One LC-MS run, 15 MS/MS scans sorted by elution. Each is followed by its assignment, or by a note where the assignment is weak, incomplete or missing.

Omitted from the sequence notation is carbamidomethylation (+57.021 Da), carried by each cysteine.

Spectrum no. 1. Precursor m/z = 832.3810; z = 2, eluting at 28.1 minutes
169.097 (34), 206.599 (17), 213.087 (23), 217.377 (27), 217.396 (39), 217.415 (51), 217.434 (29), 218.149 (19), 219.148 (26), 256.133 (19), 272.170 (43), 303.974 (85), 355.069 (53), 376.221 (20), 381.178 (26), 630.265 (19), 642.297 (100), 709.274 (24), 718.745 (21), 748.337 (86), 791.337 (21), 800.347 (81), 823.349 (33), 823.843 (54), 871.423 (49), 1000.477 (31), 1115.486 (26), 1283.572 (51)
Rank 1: PAPDPADEPNTSAEPR
Posterior probability: 90%
Modifications: none; Elemental formula: C69H106N20O28; Bond coverage: 6 of 15
Fragment assignments: 642.297: y12 2+, 748.337: y14 2+, 1283.572: y12, 871.423: y8, 272.170: y2, 169.097: b2, 1000.477: y9, 381.178: b4, 1115.486: y10, 213.087: internal PD

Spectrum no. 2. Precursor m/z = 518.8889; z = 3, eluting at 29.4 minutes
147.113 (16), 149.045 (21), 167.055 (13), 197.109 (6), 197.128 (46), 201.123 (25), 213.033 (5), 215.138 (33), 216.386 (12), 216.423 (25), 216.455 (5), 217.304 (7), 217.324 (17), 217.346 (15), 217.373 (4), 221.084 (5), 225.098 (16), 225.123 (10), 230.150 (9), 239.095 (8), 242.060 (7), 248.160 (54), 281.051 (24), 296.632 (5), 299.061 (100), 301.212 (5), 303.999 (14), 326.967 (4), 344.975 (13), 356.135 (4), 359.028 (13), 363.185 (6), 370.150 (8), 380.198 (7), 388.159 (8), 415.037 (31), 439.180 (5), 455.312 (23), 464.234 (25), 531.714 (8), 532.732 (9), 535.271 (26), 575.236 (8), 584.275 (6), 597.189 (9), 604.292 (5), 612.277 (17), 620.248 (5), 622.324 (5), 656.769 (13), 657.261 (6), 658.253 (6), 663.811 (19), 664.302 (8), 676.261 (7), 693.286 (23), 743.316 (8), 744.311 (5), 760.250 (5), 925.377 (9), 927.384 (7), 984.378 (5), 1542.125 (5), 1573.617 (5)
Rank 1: EIYSHM[Oxidation]T[Dehydrated]CATDTK
Posterior probability: 85%
Could also be: something unlisted, probability 15%
Modifications: oxidation on M6 and dehydration on T7; Elemental formula: C64H99N17O24S2; Bond coverage: 9 of 12
Fragment assignments: 248.160: y2, 215.138: a2, 535.271: y5, 464.234: y4, 612.277: b5-H2O, 147.113: y1, 656.769: y11 2+, 225.123: b2-H2O, 925.377: y8, 230.150: y2-H2O, 370.150: internal YSH-H2O, 531.714: y9 2+, 388.159: internal YSH, 575.236: y10 2+, 363.185: y3

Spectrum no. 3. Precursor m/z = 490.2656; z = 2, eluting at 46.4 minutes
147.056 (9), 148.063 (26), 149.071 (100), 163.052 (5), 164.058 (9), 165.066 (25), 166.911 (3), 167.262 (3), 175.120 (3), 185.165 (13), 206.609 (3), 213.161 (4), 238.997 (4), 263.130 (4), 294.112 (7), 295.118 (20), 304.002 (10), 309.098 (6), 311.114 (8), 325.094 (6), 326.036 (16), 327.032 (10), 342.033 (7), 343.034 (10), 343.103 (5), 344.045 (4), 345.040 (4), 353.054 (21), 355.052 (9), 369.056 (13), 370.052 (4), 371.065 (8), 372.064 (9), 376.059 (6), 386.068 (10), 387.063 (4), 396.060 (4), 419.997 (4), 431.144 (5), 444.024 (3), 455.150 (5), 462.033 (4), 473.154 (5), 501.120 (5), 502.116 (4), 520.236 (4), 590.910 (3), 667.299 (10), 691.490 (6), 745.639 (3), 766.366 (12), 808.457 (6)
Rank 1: VIVFNACR via the M+1 peak
Posterior probability: 70%
Could also be: something unlisted, probability 30%
Fragment assignments: 185.165: a2, 766.366: y6, 667.299: y5, 213.161: b2, 520.236: y4, 175.120: y1

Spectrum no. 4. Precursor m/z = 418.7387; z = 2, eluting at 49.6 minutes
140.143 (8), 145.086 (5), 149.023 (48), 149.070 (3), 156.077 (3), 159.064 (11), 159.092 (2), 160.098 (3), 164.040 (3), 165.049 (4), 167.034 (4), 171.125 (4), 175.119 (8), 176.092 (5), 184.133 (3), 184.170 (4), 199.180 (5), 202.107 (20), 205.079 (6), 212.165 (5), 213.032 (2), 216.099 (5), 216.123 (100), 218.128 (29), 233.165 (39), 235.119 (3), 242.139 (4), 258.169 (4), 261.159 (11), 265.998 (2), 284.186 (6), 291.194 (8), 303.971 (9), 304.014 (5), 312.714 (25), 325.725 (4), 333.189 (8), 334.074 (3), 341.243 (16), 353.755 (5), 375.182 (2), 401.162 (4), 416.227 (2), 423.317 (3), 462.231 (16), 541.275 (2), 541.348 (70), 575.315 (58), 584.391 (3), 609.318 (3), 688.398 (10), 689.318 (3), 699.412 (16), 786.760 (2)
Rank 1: FLLESAR via the M+1 peak
Posterior probability: 98%
Modifications: none; Elemental formula: C38H62N10O11; Bond coverage: 5 of 6
Fragment assignments: 575.315: y5, 233.165: a2, 462.231: y4, 261.159: b2, 688.398: y6, 175.119: y1, 333.189: y3

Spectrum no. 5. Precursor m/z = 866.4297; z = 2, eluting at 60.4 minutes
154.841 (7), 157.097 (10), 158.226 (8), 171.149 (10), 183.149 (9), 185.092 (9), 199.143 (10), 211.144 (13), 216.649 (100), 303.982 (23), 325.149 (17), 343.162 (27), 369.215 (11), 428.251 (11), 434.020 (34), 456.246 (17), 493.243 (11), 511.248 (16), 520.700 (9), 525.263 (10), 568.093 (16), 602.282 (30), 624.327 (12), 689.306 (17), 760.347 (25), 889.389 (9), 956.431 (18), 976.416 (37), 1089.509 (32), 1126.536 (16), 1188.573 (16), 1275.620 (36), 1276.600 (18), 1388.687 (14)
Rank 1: SPSAISVISEASPDENK via the M+1 peak
Posterior probability: 99%
Modifications: none; Elemental formula: C72H119N19O30; Bond coverage: 10 of 16
Fragment assignments: 976.416: y9, 1275.620: y12, 1089.509: y10, 602.282: y5, 343.162: b4, 760.347: y7, 456.246: b5, 325.149: b4-H2O, 689.306: y6, 1188.573: y11, 1388.687: y13, 624.327: b7-H2O, 428.251: a5, 369.215: internal PSAI, 525.263: b6-H2O, 157.097: a2, 185.092: b2, 889.389: y8

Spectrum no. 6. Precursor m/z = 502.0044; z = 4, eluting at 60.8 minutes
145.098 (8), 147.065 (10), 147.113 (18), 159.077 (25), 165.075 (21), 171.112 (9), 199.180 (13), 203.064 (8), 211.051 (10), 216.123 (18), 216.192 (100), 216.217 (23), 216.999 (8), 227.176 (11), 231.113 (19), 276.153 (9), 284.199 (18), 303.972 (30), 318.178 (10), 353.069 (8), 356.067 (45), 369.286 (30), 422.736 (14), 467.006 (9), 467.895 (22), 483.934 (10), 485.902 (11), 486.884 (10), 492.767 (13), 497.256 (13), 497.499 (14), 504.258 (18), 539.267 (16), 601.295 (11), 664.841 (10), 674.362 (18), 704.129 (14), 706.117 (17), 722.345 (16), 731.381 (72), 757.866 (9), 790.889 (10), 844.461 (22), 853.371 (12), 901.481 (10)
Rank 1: QFITADKPIHMEVSMEK via the M+1 peak
Posterior probability: 99%
Modifications: none; Elemental formula: C88H142N22O27S2; Bond coverage: 9 of 16
Fragment assignments: 504.258: b13 3+, 147.113: y1, 539.267: y14 3+, 722.345: y6, 497.499: p-NH3 4+, 497.256: p-H2O 4+, 853.371: y7, 664.841: y11 2+, 901.481: b8, 790.889: b14-NH3 2+, 757.866: y13 2+, 276.153: y2

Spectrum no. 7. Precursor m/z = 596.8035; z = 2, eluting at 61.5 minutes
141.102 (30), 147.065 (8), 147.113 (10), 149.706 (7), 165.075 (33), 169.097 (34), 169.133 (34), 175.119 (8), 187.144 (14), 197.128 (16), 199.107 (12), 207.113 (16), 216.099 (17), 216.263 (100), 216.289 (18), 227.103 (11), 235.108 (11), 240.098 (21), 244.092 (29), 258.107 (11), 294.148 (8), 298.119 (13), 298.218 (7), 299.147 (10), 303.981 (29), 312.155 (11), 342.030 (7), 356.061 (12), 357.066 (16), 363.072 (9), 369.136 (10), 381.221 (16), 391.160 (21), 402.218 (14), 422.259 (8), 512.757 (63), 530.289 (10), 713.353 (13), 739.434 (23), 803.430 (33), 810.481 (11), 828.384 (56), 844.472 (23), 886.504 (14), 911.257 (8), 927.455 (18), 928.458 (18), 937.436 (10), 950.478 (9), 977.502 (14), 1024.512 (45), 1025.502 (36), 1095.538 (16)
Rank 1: PAPVDFNASFK
Posterior probability: 99%
Modifications: none; Elemental formula: C56H81N13O16; Bond coverage: 6 of 10
Fragment assignments: 512.757: y9 2+, 828.384: y7, 1024.512: y9, 169.097: b2, 141.102: a2, 928.458: y8 M+1, 927.455: y8, 1095.538: y10, 713.353: y6, 312.155: internal PVD, 147.113: y1

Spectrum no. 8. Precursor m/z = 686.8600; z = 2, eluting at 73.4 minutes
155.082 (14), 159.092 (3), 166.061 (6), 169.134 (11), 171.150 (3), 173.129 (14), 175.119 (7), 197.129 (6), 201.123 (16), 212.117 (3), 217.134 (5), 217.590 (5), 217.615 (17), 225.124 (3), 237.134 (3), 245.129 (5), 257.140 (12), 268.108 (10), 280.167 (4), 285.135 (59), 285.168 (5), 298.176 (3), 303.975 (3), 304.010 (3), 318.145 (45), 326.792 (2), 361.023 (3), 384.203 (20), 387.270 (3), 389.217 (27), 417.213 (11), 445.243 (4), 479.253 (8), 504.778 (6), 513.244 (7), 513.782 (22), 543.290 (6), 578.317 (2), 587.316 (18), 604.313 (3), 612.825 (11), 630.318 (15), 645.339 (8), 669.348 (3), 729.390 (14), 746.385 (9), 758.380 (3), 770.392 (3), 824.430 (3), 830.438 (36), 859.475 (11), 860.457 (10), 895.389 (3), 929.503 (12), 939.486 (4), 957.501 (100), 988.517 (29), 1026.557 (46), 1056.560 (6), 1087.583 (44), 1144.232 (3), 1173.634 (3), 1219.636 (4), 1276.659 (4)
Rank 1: FHVEITPMLER via the M+1 peak
Posterior probability: 99%
Modifications: none; Elemental formula: C62H98N16O17S; Bond coverage: 8 of 10
Fragment assignments: 285.135: b2, 1087.583: y9, 988.517: y8, 384.203: b3, 257.140: a2, 612.825: y10 2+, 859.475: y7, 746.385: y6, 645.339: y5, 513.244: b4, 175.119: y1, 604.313: y10-NH3 2+, 824.430: b7

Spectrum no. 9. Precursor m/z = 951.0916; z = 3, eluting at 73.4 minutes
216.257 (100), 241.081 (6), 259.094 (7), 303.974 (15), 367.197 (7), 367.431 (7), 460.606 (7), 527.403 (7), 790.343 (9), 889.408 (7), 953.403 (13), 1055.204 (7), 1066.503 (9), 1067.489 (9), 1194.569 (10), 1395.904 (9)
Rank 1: EAEEKPVEEEEEEVQIYEFM[Oxidation]GYK via the M+1 peak
Posterior probability: 60%
Could also be: something unlisted, probability 40%
Fragment assignments: 953.403: y7, 1194.569: y9, 1066.503: y8, 790.343: y6, 367.197: y3, 889.408: y7-CH4SO

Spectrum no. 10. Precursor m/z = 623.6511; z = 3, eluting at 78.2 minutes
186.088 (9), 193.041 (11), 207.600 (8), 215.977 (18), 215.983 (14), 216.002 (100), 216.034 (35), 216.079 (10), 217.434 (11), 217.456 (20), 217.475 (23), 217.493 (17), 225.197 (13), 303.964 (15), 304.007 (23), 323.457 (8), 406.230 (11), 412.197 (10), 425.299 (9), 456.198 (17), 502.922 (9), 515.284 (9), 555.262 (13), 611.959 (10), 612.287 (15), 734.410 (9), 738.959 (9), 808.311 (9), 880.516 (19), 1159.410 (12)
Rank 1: HGFNVGQTM[Oxidation]FTLLTTGK via the M+1 peak
Posterior probability: 90%
Modifications: oxidation on M9; Elemental formula: C83H130N22O25S; Bond coverage: 5 of 16
Fragment assignments: 880.516: y8, 456.198: b4, 612.287: b6, 555.262: b5, 406.230: y4, 412.197: b8-H2O 2+

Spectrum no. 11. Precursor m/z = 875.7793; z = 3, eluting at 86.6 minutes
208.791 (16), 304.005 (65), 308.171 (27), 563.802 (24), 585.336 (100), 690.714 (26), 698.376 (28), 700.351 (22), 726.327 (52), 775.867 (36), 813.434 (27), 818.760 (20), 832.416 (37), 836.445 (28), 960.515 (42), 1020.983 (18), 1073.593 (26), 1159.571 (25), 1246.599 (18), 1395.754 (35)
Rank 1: LGHFDEALHTSQDVLFLDPQNVK via the M+2 peak
Posterior probability: 90%
Modifications: none; Elemental formula: C118H179N31O37; Bond coverage: 7 of 22
Fragment assignments: 585.336: y5, 726.327: b13 2+, 960.515: y8, 832.416: b15 2+, 775.867: b14 2+, 308.171: b3, 813.434: y7, 1073.593: y9, 700.351: y6, 1246.599: y22-H2O 2+

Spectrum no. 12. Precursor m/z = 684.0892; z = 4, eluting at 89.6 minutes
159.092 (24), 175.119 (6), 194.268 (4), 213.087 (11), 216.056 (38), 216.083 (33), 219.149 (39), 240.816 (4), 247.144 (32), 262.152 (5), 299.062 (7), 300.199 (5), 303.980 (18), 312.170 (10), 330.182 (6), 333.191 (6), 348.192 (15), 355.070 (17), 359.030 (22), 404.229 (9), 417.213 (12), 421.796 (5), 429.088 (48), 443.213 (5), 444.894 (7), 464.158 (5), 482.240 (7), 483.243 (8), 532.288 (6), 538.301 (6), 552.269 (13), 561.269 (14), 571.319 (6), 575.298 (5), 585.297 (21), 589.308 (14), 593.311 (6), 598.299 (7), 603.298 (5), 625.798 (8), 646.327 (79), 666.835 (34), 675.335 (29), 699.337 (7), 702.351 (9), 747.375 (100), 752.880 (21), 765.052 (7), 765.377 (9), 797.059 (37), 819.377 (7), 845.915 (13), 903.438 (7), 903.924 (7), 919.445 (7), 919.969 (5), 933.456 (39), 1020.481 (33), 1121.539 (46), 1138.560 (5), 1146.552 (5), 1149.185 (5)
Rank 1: ETLPPEDLFWTAPEHLRDPESPR via the M+1 peak
Posterior probability: 90%
Modifications: none; Elemental formula: C123H182N32O39; Bond coverage: 9 of 22
Fragment assignments: 797.059: y20 3+, 666.835: y11 2+, 159.092: imm. W, 585.297: y5, 752.880: y13 2+, 845.915: y14 2+, 213.087: b2-H2O, 702.351: y12 2+, 919.445: y15 2+, 444.894: y11 3+, 175.119: y1, 1146.552: y19 2+

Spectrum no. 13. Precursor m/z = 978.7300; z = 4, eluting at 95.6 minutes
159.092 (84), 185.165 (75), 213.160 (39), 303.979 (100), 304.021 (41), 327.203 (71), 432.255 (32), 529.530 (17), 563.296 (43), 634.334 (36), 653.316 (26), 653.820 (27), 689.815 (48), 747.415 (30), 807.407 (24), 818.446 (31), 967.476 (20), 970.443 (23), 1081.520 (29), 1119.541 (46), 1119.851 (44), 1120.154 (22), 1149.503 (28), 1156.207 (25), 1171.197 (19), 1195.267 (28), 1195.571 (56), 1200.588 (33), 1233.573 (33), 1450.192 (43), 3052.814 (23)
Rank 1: LVNVQTEDLPEGVDPTRKEDYLSDDDFALAMGISR via the M+3 peak
Posterior probability: 90%
Modifications: none; Elemental formula: C168H266N44O61S; Bond coverage: 9 of 34
Fragment assignments: 185.165: a2, 327.203: b3, 1195.571: y11, 563.296: y5, 213.160: b2, 634.334: y6, 1200.588: y21 2+, 432.255: y4, 818.446: y8, 747.415: y7

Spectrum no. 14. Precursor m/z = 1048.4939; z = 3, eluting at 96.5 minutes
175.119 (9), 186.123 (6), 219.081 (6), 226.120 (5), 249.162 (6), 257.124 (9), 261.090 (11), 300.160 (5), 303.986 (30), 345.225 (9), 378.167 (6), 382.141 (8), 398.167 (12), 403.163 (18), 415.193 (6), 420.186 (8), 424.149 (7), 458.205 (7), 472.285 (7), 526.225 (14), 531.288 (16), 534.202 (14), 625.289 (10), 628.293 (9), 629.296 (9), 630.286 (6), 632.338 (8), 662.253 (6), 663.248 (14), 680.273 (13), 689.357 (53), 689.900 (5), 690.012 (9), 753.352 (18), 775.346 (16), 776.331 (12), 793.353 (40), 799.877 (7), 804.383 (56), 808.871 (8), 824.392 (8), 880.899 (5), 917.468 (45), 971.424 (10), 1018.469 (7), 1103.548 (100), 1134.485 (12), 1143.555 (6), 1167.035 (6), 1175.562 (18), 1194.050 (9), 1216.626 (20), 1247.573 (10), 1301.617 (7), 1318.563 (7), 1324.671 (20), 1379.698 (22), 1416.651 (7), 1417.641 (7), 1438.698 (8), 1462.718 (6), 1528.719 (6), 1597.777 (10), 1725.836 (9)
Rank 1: QQYMELPQGDQVQAM[Oxidation]YIWIDGTGEGLR via the M+1 peak
Posterior probability: 99%
Modifications: oxidation on M15; Elemental formula: C137H208N36O45S2; Bond coverage: 18 of 26
Fragment assignments: 1103.548: y10, 804.383: y8, 689.357: y7, 917.468: y9, 793.353: b6, 1379.698: y12, 1216.626: y11, 1175.562: y21 2+, 403.163: b3-NH3, 531.288: y5, 775.346: b6-H2O, 663.248: b5-NH3, 534.202: b4-NH3, 526.225: internal PQGDQ, 680.273: b5, 398.167: internal PQGD, 776.331: b6-NH3, 261.090: internal ME, 1597.777: y14, 257.124: b2, 175.119: y1, 345.225: y3, 1725.836: y15, 382.141: internal AM[Oxidation]Y, 632.338: y6, 420.186: b3, 1417.641: b12, 1018.469: b8, 1318.563: b11, 1167.035: y21-NH3 2+, 219.081: internal AM[Oxidation], 1143.555: y21-CH4SO 2+, 662.253: b5-H2O, 226.120: internal PQ

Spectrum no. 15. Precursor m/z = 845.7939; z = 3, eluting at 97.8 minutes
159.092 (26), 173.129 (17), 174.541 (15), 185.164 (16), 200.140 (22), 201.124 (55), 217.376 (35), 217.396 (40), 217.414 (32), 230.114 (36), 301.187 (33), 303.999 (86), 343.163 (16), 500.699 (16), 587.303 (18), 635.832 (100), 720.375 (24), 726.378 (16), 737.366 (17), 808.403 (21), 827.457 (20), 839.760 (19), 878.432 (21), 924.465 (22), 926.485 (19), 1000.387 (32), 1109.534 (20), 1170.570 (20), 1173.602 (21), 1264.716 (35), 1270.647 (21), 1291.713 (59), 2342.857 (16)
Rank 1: KLVPLLLEDGADPPASLESALEEK via the M+1 peak
Posterior probability: 60%
Could also be: something unlisted, probability 40%
Fragment assignments: 635.832: y12 2+, 1264.716: b12, 1270.647: y12, 1173.602: y11, 587.303: y11 2+

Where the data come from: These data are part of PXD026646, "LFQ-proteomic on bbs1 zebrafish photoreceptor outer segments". The analysed material came from Danio rerio. Study of the role of Bbs1/BBSome in zebrafish photoreceptor outer segment protein composition. Outer segments were mechanically isolated and sucrose-gradient enriched from adult (5 month) zygotic bbs1 mutants and wild-type sibling controls (4 pooled samples each) and analysed by label-free quantitative proteomics. Outer segments isolated from dissected retinae, sucrose gradient enrichment, iST kit digestion (trypsin), iRT spike-in; nanoLC C18 (M-Class) on Q Exactive HF-X, DDA top20 HCD, label-free quantification. Sample conditions: material: photoreceptor outer segments (retina); genotype: wild type sibling; time: adult, 5 months; extract: sucrose gradient enriched outer segments. The proteins were cleaved with trypsin. The technique used to fragment the peptides was HCD.